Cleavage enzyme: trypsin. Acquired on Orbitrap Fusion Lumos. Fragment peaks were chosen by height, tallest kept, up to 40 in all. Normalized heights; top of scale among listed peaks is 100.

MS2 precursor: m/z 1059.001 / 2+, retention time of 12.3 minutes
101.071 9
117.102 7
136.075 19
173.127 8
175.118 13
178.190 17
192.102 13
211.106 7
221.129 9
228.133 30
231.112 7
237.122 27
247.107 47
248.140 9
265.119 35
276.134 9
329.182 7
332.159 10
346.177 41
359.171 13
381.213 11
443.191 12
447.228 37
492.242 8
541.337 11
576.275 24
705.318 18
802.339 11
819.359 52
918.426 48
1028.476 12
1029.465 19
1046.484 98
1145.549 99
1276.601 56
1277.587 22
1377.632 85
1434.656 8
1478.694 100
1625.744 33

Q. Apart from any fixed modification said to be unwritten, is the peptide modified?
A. No modification to report.

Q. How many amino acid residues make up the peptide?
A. Residues: 18.

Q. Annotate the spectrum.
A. y1 +R = 175.118, y3 +GN = 346.177, y4 +T = 447.228, y5 +E = 576.275, y6 +E = 705.318, y7 +N = 819.359, y8 +V = 918.426, y9 +Q = 1046.484, y10 +V = 1145.549, y11 +M = 1276.601, y12 +T = 1377.632, y13 +T = 1478.694, y14 +F = 1625.744, b2 +YT = 265.119, b4 +VQ = 492.242, y7-NH3 = 802.339, y9-H2O = 1028.476, y9-NH3 = 1029.465, b2-H2O = 247.107, a2 = 237.122, internal VQ = 228.133, internal QF-CO = 248.140, internal QF = 276.134, internal TVQ = 329.182, internal MVQ = 359.171, Imm-Q = 101.071, Imm-Y = 136.075

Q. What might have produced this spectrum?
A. YTVQFTTMVQVNEETGNR
Confidence: 0.99
Next best: none

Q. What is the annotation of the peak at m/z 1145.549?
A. m/z 1145.549 is assigned as y10, that is, the last 10 residues (VQVNEETGNR), charge 1+.